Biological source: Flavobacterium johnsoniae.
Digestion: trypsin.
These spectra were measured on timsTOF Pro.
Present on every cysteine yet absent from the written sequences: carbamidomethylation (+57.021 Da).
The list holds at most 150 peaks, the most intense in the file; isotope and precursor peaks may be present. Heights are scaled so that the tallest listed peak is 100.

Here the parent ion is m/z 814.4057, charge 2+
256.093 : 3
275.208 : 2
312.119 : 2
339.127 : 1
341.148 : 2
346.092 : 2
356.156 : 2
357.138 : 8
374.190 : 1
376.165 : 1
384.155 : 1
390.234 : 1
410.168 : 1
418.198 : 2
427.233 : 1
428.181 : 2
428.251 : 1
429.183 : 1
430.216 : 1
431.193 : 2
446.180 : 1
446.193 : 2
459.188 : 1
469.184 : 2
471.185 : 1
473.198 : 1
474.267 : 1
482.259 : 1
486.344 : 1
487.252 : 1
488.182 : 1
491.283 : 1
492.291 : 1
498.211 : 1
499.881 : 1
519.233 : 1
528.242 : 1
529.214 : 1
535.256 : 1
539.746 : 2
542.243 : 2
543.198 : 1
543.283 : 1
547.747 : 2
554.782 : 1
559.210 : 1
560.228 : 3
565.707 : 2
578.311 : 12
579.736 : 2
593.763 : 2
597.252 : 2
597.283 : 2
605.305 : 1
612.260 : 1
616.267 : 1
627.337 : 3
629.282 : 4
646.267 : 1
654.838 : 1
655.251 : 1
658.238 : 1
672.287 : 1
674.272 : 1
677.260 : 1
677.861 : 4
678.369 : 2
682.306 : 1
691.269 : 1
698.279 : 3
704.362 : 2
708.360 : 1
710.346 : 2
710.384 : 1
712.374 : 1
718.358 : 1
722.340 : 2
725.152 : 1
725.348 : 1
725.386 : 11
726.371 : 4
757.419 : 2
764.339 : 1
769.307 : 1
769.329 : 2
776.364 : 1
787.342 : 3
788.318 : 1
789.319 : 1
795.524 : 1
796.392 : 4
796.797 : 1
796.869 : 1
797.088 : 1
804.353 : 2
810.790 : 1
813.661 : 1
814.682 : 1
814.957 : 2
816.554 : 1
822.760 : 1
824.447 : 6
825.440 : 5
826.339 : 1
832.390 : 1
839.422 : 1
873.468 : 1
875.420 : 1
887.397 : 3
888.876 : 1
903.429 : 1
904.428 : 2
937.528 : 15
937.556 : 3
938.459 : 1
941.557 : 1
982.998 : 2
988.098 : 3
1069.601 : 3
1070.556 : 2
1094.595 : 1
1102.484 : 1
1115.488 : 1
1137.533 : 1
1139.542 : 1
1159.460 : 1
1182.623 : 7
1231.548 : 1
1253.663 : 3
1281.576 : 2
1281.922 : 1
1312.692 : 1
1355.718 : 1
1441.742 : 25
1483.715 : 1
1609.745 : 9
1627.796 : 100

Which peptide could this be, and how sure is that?
DASTANMLVFSTDKK
Probability correct: 99%

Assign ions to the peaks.
256.093 b3-H2O, 275.208 y2, 357.138 b4-H2O, 390.234 y3, 428.181 b5-H2O, 446.193 b5, 491.283 y4, 543.198 b6-NH3, 560.228 b6, 578.311 y5, 627.337 y11++, 677.861 y12++, 691.269 b7, 708.360 y6-NH3, 712.374 y13-H2O++, 725.386 y6, 776.364 a8, 787.342 b8-NH3, 804.353 b8, 824.447 y7, 903.429 b9, 937.528 y8, 1137.533 b11, 1182.623 y10, 1253.663 y11, 1441.742 y13, 1627.796 p

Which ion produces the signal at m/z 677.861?
mz=677.861; ion=y12++; description=the last 12 residues (TANMLVFSTDKK), charge 2+

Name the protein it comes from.
Alpha-2-macroglobulin domain protein (SAMN05444388_101405, A0A1M5GGP9), residues 1027 to 1041; the same sequence is also encoded elsewhere (other genes: 1).

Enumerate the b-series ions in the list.
b5, b6, b7, b8, b9 and b11.